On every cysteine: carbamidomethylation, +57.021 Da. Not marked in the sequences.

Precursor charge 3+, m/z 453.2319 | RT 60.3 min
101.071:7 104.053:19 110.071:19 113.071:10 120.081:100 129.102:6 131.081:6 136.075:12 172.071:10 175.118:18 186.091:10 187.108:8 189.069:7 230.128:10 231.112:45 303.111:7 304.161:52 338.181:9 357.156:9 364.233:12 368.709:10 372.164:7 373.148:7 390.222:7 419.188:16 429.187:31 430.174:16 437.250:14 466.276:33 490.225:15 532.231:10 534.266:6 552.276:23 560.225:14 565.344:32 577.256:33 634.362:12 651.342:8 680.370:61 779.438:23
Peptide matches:
1. ILHVNGFSADER - 99%
Formula: C59H92N18O19
Mass error: -3.5 ppm
Bonds covered: 7 of 11
Protein's organism: Mytilus edulis
Measured neutral mass: 1356.674 Da
Stretches of unproven order: I1-H3, V4-G6
Assignments:
| m/z | ion |
|---|---|
| 175.118 | y1 |
| 304.161 | y2 |
| 419.188 | y3 |
| 490.225 | y4 |
| 577.256 | y5 |
| 364.233 | b3 |
| 634.362 | b6 |
| 560.225 | y5-NH3 |
| 110.071 | H immonium |
| 120.081 | F immonium |

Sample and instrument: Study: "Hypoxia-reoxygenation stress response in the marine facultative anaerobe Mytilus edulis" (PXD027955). Derived from Mytilus edulis. Protease for the digest: trypsin. Data acquired on Q Exactive.